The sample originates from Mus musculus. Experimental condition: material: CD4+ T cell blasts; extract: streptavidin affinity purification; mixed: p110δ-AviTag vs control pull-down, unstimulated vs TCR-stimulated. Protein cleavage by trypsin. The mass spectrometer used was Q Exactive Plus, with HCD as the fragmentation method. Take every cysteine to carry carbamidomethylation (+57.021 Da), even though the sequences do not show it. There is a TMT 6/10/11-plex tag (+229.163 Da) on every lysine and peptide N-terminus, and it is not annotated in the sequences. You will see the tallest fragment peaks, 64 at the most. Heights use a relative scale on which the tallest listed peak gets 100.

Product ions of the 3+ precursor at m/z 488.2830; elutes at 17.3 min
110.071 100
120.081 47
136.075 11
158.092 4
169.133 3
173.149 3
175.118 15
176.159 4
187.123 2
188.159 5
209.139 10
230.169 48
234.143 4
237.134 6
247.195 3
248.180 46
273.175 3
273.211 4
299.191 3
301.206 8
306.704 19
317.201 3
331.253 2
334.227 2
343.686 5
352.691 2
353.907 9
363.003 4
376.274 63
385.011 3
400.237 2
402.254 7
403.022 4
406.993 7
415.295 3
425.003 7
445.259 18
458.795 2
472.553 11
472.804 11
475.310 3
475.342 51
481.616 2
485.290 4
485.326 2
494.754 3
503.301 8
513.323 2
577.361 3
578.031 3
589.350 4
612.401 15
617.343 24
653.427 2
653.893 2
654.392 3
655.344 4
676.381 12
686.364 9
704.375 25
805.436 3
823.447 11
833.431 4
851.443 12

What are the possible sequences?
ATTNSFHVK
Match confidence: firm

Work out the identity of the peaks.
110.07 [imm. H] | 120.08 [imm. F] | 209.14 [internal HV-CO] | 230.17 [cleaved tag] | 237.13 [internal HV] | 273.21 [a1] | 301.21 [b1] | 306.70 [y3²⁺] | 376.27 [y1] | 402.25 [b2] | 475.31 [a3] | 475.34 [y2] | 485.29 [b3-H2O] | 494.75 [b7²⁺] | 503.30 [b3] | 589.35 [a4] | 612.40 [y3] | 617.34 [b4] | 676.38 [a5] | 686.36 [b5-H2O] | 704.38 [b5] | 823.45 [a6] | 833.43 [b6-H2O] | 851.44 [b6]

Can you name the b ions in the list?
b1, b2, b3, b4, b5, b6 and b7.

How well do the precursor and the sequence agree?
Theoretical m/z = 488.2855, thus error = -5.0 ppm.